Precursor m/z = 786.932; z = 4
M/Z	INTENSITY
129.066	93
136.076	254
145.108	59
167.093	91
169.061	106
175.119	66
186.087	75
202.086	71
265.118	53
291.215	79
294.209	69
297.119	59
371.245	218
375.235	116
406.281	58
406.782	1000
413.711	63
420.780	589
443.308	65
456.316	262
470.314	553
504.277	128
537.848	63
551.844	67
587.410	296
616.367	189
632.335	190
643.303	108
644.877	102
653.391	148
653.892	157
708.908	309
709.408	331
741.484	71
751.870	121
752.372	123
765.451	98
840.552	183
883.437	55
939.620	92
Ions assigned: 420.780 -> b(6)^2; 470.314 -> b(7)^2; 709.408 -> b(11)^2 isotope; 708.908 -> b(11)^2; 587.410 -> b(3); 136.076 -> Y immonium; 371.245 -> b(5)^2; 632.335 -> y(5); 616.367 -> b(9)^2; 840.552 -> b(6); 504.277 -> y(4); 752.372 -> y(12)^2 isotope; 751.870 -> y(12)^2; 375.235 -> y(3); 643.303 -> y(10)-17^2; 644.877 -> b(10)^2; 765.451 -> b(12)^2; 939.620 -> b(7); 186.087 -> GQ internal; 741.484 -> b(5); 294.209 -> b(3)^2; 551.844 -> b(8)^2; 175.119 -> y(1); 413.711 -> y(6)^2; 145.108 -> whole tag; 883.437 -> y(7)
Putative peptide: (+144.10)-GLK(+144.10)PGVVYEGQLISIQQYGH(+57.02)QEVTR
P(correct): 90%
Elemental formula: C135[13C]6H226N38[15N]2O41
Monoisotopic mass: 3143.6971 Da
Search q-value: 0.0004
Organism: Homo sapiens
Order taken from the database: G1-K3, P4-G5, S14-Y18, V23-T24

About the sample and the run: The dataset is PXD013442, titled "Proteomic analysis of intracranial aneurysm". The sample derives from Homo sapiens. Conditions of this sample: material: brain vessel tissue; groups in itraq mix: control and three intracranial aneurysm subgroups (pooled). For digestion, trypsin was used. Which instrument and fragmentation? LTQ Orbitrap and HCD.